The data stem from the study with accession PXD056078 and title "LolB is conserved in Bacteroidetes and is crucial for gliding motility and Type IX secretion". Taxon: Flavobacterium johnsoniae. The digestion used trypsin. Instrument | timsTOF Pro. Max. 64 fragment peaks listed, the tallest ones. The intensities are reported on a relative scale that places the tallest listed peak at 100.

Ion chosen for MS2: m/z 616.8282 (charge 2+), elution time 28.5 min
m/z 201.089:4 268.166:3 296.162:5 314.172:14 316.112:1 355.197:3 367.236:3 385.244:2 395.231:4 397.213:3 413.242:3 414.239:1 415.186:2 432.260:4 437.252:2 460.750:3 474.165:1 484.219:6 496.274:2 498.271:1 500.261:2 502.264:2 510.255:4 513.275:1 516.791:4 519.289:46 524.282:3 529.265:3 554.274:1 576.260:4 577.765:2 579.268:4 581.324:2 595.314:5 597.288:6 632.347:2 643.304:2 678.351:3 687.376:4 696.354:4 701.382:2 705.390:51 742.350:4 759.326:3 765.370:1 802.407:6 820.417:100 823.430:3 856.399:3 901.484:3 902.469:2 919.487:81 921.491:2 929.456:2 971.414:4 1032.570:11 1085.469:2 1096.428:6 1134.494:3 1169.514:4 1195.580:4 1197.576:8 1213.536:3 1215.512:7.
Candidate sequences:
* EAIVDSVSGVTR, probability 99%
Intensity explained: 74% | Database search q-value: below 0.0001 | Protein: GTPase Der (der, A5FIR0) | Protein positions: 28-39
Matched peaks:
* 201.09 = b2
* 296.16 = b3-H2O
* 314.17 = b3
* 385.24 = a4
* 395.23 = b4-H2O
* 413.24 = b4
* 432.26 = y4
* 502.26 = y5-NH3
* 510.26 = b5-H2O
* 516.79 = y10++
* 519.29 = y5
* 597.29 = b6-H2O
* 687.38 = y7-H2O
* 696.35 = b7-H2O
* 705.39 = y7
* 802.41 = y8-H2O
* 820.42 = y8
* 901.48 = y9-H2O
* 902.47 = y9-NH3
* 919.49 = y9
* 1032.57 = y10
Probable second peptide in the scan: FNDNM[Oxidation]ASYVR, 2+, precursor 616.77. Ions: y3 437.25, y4 524.28, y7 856.40, y9 1085.47